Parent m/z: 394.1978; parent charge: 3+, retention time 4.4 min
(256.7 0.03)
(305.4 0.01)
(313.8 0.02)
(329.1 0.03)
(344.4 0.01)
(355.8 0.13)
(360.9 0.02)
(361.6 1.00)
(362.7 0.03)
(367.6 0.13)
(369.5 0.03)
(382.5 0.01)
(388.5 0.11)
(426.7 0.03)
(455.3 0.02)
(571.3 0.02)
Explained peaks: {"precursor-H3PO4+++": 361.6, "precursor-H2O+++": 388.5, "b3-H3PO4++": 256.7, "y3": 329.1, "b5++": 426.7, "y6++": 369.5, "b4-H3PO4++": 313.8, "y5": 571.3}
Proposed peptides:
  (tmt)-RGS(ph)NQGPR, probability 0.99
Mods: a TMT 6/10/11-plex tag on the N-terminus and phosphorylation on S3
Calculated monoisotopic mass: 1179.5713 Da
Share of listed intensity explained: 77%
Bond coverage: 3 of 7
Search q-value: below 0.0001
Organism: Mus musculus
Measured neutral mass: 1179.572 Da

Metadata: The sample under study is from Mus musculus. Recorded for this sample: material: striatum; treatment: L-DOPA; extract: phosphopeptide enrichment (Fe-NTA). enzyme=trypsin. Mass spectrometer Orbitrap Fusion, fragmentation CID. Fragments were measured at unit resolution, so match them within 0.5 m/z.